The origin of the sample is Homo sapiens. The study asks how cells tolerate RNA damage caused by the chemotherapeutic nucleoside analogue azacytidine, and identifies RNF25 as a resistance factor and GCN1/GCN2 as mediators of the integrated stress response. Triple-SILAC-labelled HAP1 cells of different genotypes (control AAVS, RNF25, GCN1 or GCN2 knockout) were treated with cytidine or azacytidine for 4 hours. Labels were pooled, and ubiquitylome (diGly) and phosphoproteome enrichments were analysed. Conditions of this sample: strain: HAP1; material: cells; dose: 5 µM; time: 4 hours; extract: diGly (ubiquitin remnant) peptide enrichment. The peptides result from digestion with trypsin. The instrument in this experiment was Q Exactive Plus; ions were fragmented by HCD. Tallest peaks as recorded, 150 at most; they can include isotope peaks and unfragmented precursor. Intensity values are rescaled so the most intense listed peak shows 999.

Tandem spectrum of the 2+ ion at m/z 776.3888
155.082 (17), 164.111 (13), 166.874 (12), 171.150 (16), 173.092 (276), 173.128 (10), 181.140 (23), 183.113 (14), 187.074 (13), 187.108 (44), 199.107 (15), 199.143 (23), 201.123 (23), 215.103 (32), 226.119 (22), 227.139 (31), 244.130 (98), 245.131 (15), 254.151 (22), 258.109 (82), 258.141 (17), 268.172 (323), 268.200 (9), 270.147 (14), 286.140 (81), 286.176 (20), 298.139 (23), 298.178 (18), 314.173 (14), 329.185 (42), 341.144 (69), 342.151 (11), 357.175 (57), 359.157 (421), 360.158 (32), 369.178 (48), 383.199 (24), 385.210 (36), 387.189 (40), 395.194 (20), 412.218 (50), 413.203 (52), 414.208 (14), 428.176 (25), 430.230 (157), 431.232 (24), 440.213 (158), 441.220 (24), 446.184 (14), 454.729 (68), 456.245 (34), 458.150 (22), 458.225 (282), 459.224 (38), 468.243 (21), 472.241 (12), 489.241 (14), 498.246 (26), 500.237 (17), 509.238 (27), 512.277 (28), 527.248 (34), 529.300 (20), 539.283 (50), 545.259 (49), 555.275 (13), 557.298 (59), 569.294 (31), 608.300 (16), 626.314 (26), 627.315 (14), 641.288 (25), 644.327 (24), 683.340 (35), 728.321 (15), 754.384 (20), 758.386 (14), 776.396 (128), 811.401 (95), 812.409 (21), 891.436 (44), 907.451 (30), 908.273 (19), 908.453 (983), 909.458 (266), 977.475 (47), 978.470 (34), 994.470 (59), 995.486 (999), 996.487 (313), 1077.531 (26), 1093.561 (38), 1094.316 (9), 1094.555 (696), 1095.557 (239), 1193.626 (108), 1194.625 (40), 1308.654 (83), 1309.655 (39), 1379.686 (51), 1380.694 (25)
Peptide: TAADVVSPGANSVDSR(+6), probability 0.99
PTMs: a heavy SILAC label on R16 | Theoretical neutral mass: 1550.7632 Da | Bonds covered: 13 of 15 | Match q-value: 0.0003 | Protein: OTU domain-containing protein 4 (OTUD4, Q01804) | Protein positions: 1000-1015 | Taxon: Homo sapiens | Neutral mass: 1550.763 Da
Marked peaks:
mz,ion
995.486,y10
908.453,y9
1094.555,y11
359.157,b4
268.172,y2
996.487,y10 13C
458.225,b5
173.092,b2
909.458,y9 13C
1095.557,y11 13C
440.213,b5-H2O
430.230,a5
1193.626,y12
244.130,b3
811.401,y8
1308.654,y13
258.109,AAD internal
286.140,ADV internal
341.144,b4-H2O
454.729,y9²⁺
557.298,b6
357.175,AADV internal
1379.686,y14
539.283,b6-H2O
977.475,y10-H2O
891.436,y9-NH3
187.108,VS internal
1194.625,y12 13C
1309.655,y13 13C
459.224,b5 13C
385.210,ADVV internal
683.340,y6
978.470,y10-H2O 13C
215.103,DV internal
360.158,b4 13C
569.294,y5
498.246,y10²⁺
1077.531,y11-NH3
626.314,b7-H2O
1380.694,y14 13C
441.220,b5-H2O 13C
383.199,y3
431.232,a5 13C
644.327,b7
199.143,VV internal
181.140,y1
226.119,b3-H2O
812.409,y8 13C
754.384,y7
529.300,a6
286.176,VVS internal
155.082,b2-H2O
171.150,VV-CO internal
245.131,b3 13C
627.315,b7-H2O 13C
314.173,DVV internal
489.241,y10-H2O²⁺
164.111,y1-NH3